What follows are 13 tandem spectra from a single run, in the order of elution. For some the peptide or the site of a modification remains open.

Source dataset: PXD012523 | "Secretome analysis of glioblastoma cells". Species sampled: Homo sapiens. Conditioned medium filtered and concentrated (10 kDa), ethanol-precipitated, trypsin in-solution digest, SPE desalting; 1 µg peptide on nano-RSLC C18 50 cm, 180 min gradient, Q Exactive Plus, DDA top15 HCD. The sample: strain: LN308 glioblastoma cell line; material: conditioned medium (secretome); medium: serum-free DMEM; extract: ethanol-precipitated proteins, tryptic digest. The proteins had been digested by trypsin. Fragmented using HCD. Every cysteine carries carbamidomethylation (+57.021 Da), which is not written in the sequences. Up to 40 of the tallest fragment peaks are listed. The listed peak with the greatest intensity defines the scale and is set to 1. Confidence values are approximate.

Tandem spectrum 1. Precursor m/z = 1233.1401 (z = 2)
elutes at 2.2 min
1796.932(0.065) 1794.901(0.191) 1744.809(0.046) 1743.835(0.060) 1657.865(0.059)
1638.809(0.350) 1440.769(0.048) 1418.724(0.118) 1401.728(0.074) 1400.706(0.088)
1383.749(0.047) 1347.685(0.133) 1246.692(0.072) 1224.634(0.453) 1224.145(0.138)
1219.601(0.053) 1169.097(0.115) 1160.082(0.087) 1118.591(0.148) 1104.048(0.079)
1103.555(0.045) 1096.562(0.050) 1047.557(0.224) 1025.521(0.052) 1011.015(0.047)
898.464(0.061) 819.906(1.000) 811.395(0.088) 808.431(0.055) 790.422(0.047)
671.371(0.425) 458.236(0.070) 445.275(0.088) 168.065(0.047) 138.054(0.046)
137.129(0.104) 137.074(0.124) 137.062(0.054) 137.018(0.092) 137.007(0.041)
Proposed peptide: KQQQQQQQGHKAPAAHPEGQLK 99%
Elemental formula: C104H169N37O33; Error: -1.1 ppm; Matched intensity: 55%; Backbone bonds with an ion: 11 of 21
Explained peaks: y4 at 445.275 | y6 at 671.371 | y7-H2O at 790.422 | y7 at 808.431 | b18++ at 1011.015 | b8 at 1025.521 | y10 at 1047.557 | y20-NH3++ at 1096.562 | b20++ at 1103.555 | b20++ 13C at 1104.048 | y11 at 1118.591 | b21++ at 1160.082 | y21++ at 1169.097 | b10 at 1219.601 | precursor-H2O++ at 1224.145 | precursor-NH3++ at 1224.634 | y12 at 1246.692 | b11 at 1347.685 | y13 at 1383.749 | b12-H2O at 1400.706 | b12 at 1418.724 | y14 at 1440.769 | b15 at 1657.865 | b16 at 1794.901

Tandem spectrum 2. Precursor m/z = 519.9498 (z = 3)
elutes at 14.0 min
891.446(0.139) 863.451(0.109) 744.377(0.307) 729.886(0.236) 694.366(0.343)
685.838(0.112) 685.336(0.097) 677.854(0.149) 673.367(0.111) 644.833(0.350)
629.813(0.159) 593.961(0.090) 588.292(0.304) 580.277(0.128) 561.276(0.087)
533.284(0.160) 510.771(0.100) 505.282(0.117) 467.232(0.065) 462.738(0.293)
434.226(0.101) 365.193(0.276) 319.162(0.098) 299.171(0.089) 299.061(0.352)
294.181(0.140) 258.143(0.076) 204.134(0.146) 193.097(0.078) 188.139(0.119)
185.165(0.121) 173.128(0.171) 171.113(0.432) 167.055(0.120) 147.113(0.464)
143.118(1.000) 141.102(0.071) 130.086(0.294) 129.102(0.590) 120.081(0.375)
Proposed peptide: VAVLSQNRTENAQK 90%
Elemental formula: C64H112N22O23; Error: +0.3 ppm; Matched intensity: 48%; Backbone bonds with an ion: 5 of 13
Explained peaks: y1-H2O at 129.102 | y1-NH3 at 130.086 | a2 at 143.118 | y1 at 147.113 | b2 at 171.113 | y2-NH3 at 258.143 | y10++ at 588.292 | y11++ at 644.833 | y12++ at 694.366 | y13++ at 729.886

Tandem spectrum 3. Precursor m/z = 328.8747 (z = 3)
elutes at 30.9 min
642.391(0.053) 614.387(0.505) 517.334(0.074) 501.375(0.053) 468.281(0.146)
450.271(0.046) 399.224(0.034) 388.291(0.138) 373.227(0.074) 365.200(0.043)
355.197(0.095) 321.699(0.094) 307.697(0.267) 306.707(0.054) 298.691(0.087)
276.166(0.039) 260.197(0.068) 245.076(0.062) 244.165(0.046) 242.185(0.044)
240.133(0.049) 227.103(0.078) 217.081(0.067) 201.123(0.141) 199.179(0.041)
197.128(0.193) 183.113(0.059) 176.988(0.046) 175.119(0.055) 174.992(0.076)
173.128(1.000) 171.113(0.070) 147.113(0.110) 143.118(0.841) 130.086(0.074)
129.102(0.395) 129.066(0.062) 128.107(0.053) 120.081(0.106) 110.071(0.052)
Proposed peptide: GITVPEKLK 99%
Elemental formula: C45H81N11O13; Error: +0.7 ppm; Matched intensity: 80%; Backbone bonds with an ion: 6 of 8
Explained peaks: y1-H2O at 129.102 | y1-NH3 at 130.086 | a2 at 143.118 | y1 at 147.113 | b2 at 171.113 | int. TV-CO at 173.128 | int. TV-H2O at 183.113 | int. VP at 197.128 | int. TV at 201.123 | int. PE at 227.103 | y2-H2O at 242.185 | a3 at 244.165 | y2 at 260.197 | y5-H2O++ at 298.691 | y5++ at 307.697 | int. PEK at 355.197 | y3 at 388.291 | b5-H2O at 450.271 | b5 at 468.281 | y4 at 517.334 | y5 at 614.387

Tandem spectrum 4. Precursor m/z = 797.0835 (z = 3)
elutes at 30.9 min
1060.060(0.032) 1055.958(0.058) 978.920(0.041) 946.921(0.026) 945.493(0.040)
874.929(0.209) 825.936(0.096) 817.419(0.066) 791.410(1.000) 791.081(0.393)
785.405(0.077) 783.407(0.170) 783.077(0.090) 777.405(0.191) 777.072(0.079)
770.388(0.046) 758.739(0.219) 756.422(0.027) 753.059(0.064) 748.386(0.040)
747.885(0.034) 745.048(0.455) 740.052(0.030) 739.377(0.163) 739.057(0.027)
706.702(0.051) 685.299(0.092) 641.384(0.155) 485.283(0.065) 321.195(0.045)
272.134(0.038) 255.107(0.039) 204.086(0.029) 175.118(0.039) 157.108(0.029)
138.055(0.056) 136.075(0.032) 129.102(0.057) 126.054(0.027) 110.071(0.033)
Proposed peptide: DRLPQEPGREQVVEDRPVGGR 90%
Elemental formula: C99H165N35O34; Error: +1.2 ppm; Matched intensity: 64%; Backbone bonds with an ion: 8 of 20
Explained peaks: y1-H2O at 157.108 | y1 at 175.118 | b2-NH3 at 255.107 | b2 at 272.134 | y6++ at 321.195 | y5 at 485.283 | y6 at 641.384 | y19+++ at 706.702 | b6 at 739.377 | y7 at 756.422 | y20+++ at 758.739 | y14++ at 777.405 | precursor-H2O+++ at 791.081 | precursor-NH3+++ at 791.410 | b14++ at 817.419 | y15++ at 825.936 | b15++ at 874.929 | y17-H2O++ at 945.493

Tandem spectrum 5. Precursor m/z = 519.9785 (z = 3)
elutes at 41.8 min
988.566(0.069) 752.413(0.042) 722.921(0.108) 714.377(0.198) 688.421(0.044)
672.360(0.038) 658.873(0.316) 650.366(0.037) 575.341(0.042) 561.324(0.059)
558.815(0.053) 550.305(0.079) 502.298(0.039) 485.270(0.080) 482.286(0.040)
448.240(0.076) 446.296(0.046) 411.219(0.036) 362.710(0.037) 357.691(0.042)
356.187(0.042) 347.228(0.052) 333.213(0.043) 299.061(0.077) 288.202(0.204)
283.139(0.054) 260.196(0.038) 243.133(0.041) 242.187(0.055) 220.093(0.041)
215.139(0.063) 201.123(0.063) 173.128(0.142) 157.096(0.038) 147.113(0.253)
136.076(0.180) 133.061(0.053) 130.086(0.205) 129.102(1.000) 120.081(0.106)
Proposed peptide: LKSLQGDKLEVSLK 99%
Elemental formula: C69H124N18O22; Error: -0.1 ppm; Matched intensity: 59%; Backbone bonds with an ion: 10 of 13
Explained peaks: y1-H2O at 129.102 | y1-NH3 at 130.086 | y1 at 147.113 | y4-NH3++ at 215.139 | b2 at 242.187 | y2 at 260.196 | y3 at 347.228 | y4 at 446.296 | y13+++ at 482.286 | y10-NH3++ at 550.305 | y10++ at 558.815 | y5 at 575.341 | y12-NH3++ at 650.366 | y12++ at 658.873 | y6 at 688.421 | y13++ at 722.921 | y9 at 988.566

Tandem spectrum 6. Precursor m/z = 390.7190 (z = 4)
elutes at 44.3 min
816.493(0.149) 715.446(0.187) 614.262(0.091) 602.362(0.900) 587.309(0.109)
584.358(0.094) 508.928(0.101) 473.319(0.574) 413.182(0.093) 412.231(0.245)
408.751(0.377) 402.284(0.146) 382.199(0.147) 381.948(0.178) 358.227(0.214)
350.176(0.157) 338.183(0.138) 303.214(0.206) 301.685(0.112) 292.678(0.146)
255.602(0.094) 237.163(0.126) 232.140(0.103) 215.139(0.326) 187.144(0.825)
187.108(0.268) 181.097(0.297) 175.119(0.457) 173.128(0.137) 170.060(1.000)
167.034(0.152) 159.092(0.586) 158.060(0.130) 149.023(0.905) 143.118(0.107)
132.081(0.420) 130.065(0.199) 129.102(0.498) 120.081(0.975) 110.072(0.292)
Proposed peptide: WDKNSLTLEAVKR 99%
Elemental formula: C69H114N20O21; Error: +0.1 ppm; Matched intensity: 36%; Backbone bonds with an ion: 7 of 12
Explained peaks: immonium W at 159.092 | y1 at 175.119 | y4++ at 237.163 | y5-H2O++ at 292.678 | y5++ at 301.685 | y2 at 303.214 | y6++ at 358.227 | y3 at 402.284 | y7++ at 408.751 | b3-NH3 at 413.182 | y4 at 473.319 | y5-H2O at 584.358 | y5 at 602.362 | b5-NH3 at 614.262 | y6 at 715.446 | y7 at 816.493

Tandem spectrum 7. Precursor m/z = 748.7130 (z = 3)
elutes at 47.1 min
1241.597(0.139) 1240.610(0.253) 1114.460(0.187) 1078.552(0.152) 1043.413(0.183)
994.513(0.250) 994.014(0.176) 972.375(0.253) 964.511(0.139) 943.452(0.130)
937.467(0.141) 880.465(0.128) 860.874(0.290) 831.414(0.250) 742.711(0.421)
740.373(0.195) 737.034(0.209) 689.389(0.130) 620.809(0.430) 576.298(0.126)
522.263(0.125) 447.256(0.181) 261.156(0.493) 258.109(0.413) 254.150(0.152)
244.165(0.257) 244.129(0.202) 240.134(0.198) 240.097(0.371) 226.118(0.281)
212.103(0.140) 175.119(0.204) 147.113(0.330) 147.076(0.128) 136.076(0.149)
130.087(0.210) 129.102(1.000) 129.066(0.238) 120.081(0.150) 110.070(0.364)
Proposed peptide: EQLDKIQSSHNFQLESVNK 99%
Elemental formula: C96H154N28O34; Error: -0.5 ppm; Matched intensity: 54%; Backbone bonds with an ion: 9 of 18
Explained peaks: immonium H at 110.070 | immonium F at 120.081 | y1-H2O at 129.102 | y1-NH3 at 130.087 | y1 at 147.113 | b2-H2O at 240.097 | y2-NH3 at 244.129 | b2 at 258.109 | y2 at 261.156 | y4 at 447.256 | y5 at 576.298 | y6 at 689.389 | precursor-H2O+++ at 742.711 | y16++ at 937.467 | y8 at 964.511 | y17++ at 994.014 | y17++ 13C at 994.513 | y9 at 1078.552

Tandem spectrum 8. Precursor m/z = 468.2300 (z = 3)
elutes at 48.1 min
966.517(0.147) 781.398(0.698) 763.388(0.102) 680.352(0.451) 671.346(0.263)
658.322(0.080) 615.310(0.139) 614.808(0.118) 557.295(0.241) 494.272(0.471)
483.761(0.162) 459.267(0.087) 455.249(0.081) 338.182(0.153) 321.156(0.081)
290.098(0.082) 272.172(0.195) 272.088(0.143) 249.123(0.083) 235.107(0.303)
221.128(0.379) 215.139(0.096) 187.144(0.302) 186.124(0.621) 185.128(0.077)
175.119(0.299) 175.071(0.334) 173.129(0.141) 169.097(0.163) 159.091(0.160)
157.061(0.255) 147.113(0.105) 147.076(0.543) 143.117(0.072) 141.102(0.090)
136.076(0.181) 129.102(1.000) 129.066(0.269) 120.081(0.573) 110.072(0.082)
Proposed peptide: SSDFGKTWGVYR 99%
Elemental formula: C64H91N17O19; Error: +0.3 ppm; Matched intensity: 62%; Backbone bonds with an ion: 10 of 11
Explained peaks: immonium F at 120.081 | immonium Y at 136.076 | a2 at 147.076 | b2-H2O at 157.061 | immonium W at 159.091 | b2 at 175.071 | y1 at 175.119 | int. GK at 186.124 | b3-H2O at 272.088 | b3 at 290.098 | y2-NH3 at 321.156 | y2 at 338.182 | y7++ at 455.249 | y8++ at 483.761 | y4 at 494.272 | y9++ at 557.295 | y10++ at 614.808 | y10++ 13C at 615.310 | y11++ at 658.322 | y5 at 680.352 | y6-H2O at 763.388 | y6 at 781.398 | y8 at 966.517

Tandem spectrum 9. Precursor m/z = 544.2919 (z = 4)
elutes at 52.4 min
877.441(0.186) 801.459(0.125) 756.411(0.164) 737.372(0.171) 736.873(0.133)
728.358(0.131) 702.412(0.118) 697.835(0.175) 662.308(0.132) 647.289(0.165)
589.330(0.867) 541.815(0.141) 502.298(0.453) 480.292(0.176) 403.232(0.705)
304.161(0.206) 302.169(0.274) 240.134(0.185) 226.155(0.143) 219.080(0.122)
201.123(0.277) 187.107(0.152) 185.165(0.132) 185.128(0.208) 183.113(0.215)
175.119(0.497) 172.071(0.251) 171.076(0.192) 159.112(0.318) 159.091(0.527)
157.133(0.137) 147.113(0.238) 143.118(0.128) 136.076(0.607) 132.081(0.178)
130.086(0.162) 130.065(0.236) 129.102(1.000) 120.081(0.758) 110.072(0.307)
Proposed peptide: KTLHFEISKEGSDLSVVER 90%
Elemental formula: C95H156N26O32; Error: +0.3 ppm; Matched intensity: 41%; Backbone bonds with an ion: 8 of 18
Explained peaks: immonium H at 110.072 | immonium F at 120.081 | y1 at 175.119 | y2 at 304.161 | y3 at 403.232 | b4 at 480.292 | y4 at 502.298 | y5 at 589.330 | y6 at 702.412 | b13-NH3++ at 728.358 | b13++ at 736.873 | b13++ 13C at 737.372 | b6 at 756.411

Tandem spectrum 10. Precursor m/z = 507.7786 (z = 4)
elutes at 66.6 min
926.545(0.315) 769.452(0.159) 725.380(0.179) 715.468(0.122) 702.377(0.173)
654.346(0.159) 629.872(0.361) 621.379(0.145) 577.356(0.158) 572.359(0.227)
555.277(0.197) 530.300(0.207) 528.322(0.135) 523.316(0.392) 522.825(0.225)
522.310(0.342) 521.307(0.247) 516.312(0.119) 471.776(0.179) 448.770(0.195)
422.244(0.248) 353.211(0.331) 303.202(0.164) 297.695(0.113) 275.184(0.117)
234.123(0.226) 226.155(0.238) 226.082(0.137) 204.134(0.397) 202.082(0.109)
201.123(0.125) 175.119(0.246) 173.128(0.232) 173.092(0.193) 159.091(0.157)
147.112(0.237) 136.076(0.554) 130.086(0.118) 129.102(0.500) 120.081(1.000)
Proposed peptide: RKALEGLQYPFAVTSYGK 90%
Elemental formula: C94H146N24O26; Error: +0.6 ppm; Matched intensity: 39%; Backbone bonds with an ion: 7 of 17
Explained peaks: immonium F at 120.081 | y1-H2O at 129.102 | y1-NH3 at 130.086 | immonium Y at 136.076 | y1 at 147.112 | y2 at 204.134 | b8++ at 448.770 | b9++ at 530.300 | y5 at 555.277 | y6 at 654.346 | y7 at 725.380

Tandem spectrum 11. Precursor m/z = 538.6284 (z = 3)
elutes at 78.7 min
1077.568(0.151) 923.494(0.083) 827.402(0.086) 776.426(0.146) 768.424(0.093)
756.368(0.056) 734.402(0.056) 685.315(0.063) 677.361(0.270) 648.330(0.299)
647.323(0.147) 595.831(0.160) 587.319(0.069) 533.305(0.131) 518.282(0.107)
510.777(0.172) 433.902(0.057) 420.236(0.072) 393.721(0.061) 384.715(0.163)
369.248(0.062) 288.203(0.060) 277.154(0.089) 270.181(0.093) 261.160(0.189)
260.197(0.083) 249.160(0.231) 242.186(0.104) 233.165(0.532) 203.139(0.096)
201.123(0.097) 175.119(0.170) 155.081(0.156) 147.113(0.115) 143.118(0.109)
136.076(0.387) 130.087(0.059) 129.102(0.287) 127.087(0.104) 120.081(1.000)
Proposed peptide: FLYLGPFKDSATVR 99%
Elemental formula: C77H116N18O20; Error: +1.3 ppm; Matched intensity: 69%; Backbone bonds with an ion: 9 of 13
Explained peaks: immonium F at 120.081 | int. GP-CO at 127.087 | immonium Y at 136.076 | int. GP at 155.081 | y1 at 175.119 | int. TV at 201.123 | a2 at 233.165 | int. LY-CO at 249.160 | b2 at 261.160 | int. LY at 277.154 | y9++ at 510.777 | y5 at 533.305 | y11-NH3++ at 587.319 | y11++ at 595.831 | y6 at 648.330 | y12++ at 677.361 | y7 at 776.426 | y8 at 923.494 | y10 at 1077.568

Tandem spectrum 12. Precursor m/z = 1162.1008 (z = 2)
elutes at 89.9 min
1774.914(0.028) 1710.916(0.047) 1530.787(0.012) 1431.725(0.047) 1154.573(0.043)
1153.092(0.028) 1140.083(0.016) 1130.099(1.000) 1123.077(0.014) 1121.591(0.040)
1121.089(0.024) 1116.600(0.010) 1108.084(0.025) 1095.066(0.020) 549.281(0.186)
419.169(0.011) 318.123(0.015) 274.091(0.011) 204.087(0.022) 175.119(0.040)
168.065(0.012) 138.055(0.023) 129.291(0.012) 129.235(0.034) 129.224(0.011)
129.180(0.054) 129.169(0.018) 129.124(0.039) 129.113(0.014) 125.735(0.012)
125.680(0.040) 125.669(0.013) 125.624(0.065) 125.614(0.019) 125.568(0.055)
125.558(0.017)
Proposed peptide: LTGM(+15.99)AFRVPTANVSVVDLTCR 60%
Explained peaks: immonium R at 129.113 | y1 at 175.119 | y2-NH3 at 318.123 | y3-NH3 at 419.169 | y4 at 549.281 | precursor-CH4SO++ at 1130.099 | precursor-H2O++ at 1153.092 | y13 at 1431.725 | y14 at 1530.787 | b17-CH4SO at 1710.916 | b17 at 1774.914

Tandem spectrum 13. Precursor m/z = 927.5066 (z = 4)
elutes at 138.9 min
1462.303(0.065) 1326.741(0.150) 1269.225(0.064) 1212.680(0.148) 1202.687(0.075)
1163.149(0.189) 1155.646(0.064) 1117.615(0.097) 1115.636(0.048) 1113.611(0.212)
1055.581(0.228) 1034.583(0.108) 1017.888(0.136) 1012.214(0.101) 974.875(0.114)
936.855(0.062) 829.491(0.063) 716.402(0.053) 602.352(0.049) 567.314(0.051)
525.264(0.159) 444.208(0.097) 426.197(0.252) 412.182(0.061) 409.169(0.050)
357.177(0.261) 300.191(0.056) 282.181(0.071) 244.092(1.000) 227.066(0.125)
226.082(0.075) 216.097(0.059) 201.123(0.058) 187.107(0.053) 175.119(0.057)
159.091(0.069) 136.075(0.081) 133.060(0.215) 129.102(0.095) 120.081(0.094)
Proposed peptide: DQLSVLENGVDIVVGTPGRLDDLVSTGKLNLSQVR 99%
Elemental formula: C159H272N46O55; Error: +1.9 ppm; Matched intensity: 80%; Backbone bonds with an ion: 18 of 34
Explained peaks: y1 at 175.119 | int. SV at 187.107 | int. LS at 201.123 | a2 at 216.097 | b2-H2O at 226.082 | b2-NH3 at 227.066 | b2 at 244.092 | int. LSV-H2O at 282.181 | int. LSV at 300.191 | b3 at 357.177 | b4-H2O at 426.197 | b4 at 444.208 | b5-H2O at 525.264 | y6 at 716.402 | y7 at 829.491 | y27+++ at 936.855 | y28+++ at 974.875 | y29+++ at 1017.888 | y19++ at 1034.583 | y30+++ at 1055.581 | y21++ at 1113.611 | y10 at 1115.636 | y32+++ at 1117.615 | y22++ at 1163.149 | y11 at 1202.687 | y23++ at 1212.680 | y24++ at 1269.225 | y25++ at 1326.741